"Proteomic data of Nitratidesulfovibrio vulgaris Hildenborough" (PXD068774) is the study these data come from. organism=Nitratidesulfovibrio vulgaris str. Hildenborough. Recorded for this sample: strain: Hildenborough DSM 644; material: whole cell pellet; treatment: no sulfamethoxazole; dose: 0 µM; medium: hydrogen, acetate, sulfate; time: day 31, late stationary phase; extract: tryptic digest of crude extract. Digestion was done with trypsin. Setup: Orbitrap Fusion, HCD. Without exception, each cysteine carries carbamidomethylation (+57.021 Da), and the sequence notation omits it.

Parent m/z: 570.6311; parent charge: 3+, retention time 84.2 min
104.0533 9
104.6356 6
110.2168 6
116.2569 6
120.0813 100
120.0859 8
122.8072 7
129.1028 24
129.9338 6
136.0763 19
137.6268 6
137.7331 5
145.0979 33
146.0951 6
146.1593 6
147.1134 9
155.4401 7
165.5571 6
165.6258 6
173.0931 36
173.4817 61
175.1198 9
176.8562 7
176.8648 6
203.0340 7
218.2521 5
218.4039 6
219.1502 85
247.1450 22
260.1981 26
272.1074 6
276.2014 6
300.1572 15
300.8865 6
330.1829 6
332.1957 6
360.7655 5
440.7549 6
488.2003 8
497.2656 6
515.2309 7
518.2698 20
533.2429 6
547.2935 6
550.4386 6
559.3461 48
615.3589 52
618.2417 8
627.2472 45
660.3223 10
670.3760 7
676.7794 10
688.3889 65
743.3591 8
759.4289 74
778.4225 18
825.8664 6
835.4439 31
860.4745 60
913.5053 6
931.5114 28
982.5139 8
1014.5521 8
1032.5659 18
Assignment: VFTAAGMTATAEGEILK
Assignment confidence: 99%
Mods: none; Precursor error: +0.5 ppm; Intensity explained: 60%; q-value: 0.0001; Protein's organism: Nitratidesulfovibrio vulgaris; Residues whose order the peaks leave open: V1-F2, T3-G6, G13-I15
Assignments: imm(M) at 104.0533, imm(F) at 120.0813, y1-H2O at 129.1028, int(TA-CO) at 145.0979, y1 at 147.1134, int(TA) at 173.0931, a2 at 219.1502, b2 at 247.1450, y2 at 260.1981, int(GEI) at 300.1572, b3-H2O at 330.1829, b6 at 547.2935, y5 at 559.3461, b7-H2O at 660.3223, y6-H2O at 670.3760, y6 at 688.3889, y7 at 759.4289, y8 at 860.4745, y9-H2O at 913.5053, y9 at 931.5114, y10-H2O at 1014.5521, y10 at 1032.5659